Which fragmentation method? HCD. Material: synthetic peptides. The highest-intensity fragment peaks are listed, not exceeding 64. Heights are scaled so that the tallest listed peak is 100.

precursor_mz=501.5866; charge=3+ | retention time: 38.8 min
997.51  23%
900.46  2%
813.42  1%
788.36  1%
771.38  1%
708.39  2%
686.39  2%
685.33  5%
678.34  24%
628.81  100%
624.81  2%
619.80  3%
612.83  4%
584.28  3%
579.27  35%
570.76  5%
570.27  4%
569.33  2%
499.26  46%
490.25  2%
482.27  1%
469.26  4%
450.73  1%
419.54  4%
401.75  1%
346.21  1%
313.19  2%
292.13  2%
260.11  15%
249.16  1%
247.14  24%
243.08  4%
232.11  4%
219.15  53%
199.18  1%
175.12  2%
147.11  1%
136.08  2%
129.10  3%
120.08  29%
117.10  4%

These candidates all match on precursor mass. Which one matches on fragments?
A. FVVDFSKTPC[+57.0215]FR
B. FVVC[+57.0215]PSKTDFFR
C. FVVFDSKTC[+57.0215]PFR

FVVC[+57.0215]PSKTDFFR, choice B. Compare the matched b and y ions: 6 for A, 14 for B and 6 for C.

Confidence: near certain, 99%
Explained peaks:
m/z 120.08: imm. F
m/z 175.12: y1
m/z 219.15: a2
m/z 232.11: internal VC[+57.0215]-CO
m/z 247.14: b2
m/z 260.11: internal VC[+57.0215]
m/z 313.19: internal PSK
m/z 346.21: b3
m/z 419.54: y10+++
m/z 450.73: y7++
m/z 469.26: y3
m/z 490.25: y8-H2O++
m/z 499.26: y8++
m/z 570.27: y9-H2O++
m/z 570.76: y9-NH3++
m/z 579.27: y9++
m/z 584.28: y4
m/z 619.80: y10-H2O++
m/z 628.81: y10++
m/z 678.34: y11++
m/z 685.33: y5
m/z 813.42: y6
m/z 900.46: y7
m/z 997.51: y8